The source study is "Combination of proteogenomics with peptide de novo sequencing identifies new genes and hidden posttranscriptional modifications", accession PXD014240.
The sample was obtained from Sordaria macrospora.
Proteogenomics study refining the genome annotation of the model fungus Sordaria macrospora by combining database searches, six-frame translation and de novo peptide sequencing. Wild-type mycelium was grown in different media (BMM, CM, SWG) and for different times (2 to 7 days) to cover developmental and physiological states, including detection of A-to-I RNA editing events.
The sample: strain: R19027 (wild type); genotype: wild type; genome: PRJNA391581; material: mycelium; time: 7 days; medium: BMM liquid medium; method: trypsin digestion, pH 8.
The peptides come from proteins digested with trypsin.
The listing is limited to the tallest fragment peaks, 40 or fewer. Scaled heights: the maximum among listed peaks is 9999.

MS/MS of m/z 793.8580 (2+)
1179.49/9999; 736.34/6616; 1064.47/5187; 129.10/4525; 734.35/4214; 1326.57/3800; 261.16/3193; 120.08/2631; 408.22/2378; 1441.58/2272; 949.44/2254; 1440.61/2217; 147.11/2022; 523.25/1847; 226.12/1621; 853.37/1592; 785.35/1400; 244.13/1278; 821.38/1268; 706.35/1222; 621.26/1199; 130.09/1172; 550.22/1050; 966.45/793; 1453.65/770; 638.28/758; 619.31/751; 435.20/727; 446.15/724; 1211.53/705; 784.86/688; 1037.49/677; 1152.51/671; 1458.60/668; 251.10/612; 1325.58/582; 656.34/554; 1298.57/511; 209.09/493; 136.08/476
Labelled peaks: 147.11 is y_1; 261.16 is y_2; 408.22 is y_3; 523.25 is y_4; 638.28 is y_5; 853.37 is y_7; 966.45 is y_8; 1037.49 is y_9; 1152.51 is y_10; 736.34 is y_12²⁺; 435.20 is b_3; 550.22 is b_4; 621.26 is b_5; 734.35 is b_6; 821.38 is b_7; 949.44 is b_8; 1064.47 is b_9; 1179.49 is b_10; 1326.57 is b_11; 1440.61 is b_12; 129.10 is y_1-H2O; 130.09 is y_1-NH3; 244.13 is y_2-NH3; 251.10 is a_2; 706.35 is a_6; 1298.57 is a_11; 784.86 is prec-H2O²⁺; 785.35 is prec-NH3²⁺; 446.15 is int(SQDD); 120.08 is immonium F; 136.08 is immonium Y
Interpretation: DYRDAISQDDFNK (confidence 0.99)
Monoisotopic mass: 1585.7009 Da
Precursor mass error: +0.4 ppm
Explained intensity: 89%
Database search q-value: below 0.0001
Taxon: Sordaria macrospora
Observed mass: 1585.701 Da
Stretches of unproven order: Y2-R3